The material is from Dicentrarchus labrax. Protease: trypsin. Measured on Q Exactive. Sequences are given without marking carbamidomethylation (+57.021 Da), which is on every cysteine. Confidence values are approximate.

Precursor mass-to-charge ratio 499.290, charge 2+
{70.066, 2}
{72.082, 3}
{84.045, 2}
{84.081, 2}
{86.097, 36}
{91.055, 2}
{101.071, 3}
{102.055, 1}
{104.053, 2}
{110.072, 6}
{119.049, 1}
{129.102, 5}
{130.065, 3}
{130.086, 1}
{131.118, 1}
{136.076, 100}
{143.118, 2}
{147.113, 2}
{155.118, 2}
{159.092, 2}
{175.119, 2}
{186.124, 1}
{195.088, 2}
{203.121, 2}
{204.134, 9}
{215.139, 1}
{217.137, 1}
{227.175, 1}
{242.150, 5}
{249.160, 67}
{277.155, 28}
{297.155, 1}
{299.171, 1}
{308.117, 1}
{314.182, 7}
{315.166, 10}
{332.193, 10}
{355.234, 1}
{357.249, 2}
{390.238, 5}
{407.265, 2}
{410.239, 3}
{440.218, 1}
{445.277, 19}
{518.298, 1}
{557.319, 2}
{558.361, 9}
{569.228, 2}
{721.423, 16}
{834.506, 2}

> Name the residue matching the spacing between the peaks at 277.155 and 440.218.
A gap of 163.063 fits tyrosine (Y), residue mass 163.063.

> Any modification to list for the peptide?
The answer is no.

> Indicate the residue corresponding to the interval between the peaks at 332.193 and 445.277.
The distance between the peaks is 113.084, which fits the residue mass of leucine or isoleucine (L/I), 113.084.

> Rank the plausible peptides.
YLYILQGK, almost certain, 99%

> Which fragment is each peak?
147.113 = y1 | 204.134 = y2 | 332.193 = y3 | 445.277 = y4 | 558.361 = y5 | 721.423 = y6 | 834.506 = y7 | 277.155 = b2 | 440.218 = b3 | 129.102 = y1-H2O | 130.086 = y1-NH3 | 186.124 = y2-H2O | 314.182 = y3-H2O | 315.166 = y3-NH3 | 249.160 = a2 | 227.175 = internal IL | 242.150 = internal LQ | 299.171 = internal LQG | 355.234 = internal ILQ | 390.238 = internal LYI | 518.298 = internal YILQ | 84.045 = imm Q-NH3 | 84.081 = imm K-NH3 | 86.097 = imm L/I | 101.071 = imm Q | 136.076 = imm Y

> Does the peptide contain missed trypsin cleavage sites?
There are none.

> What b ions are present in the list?
b2 and b3.

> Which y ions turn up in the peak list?
y1, y2, y3, y4, y5, y6 and y7.

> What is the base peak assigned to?
m/z 136.076 is labelled imm Y, which refers to the immonium ion of tyrosine.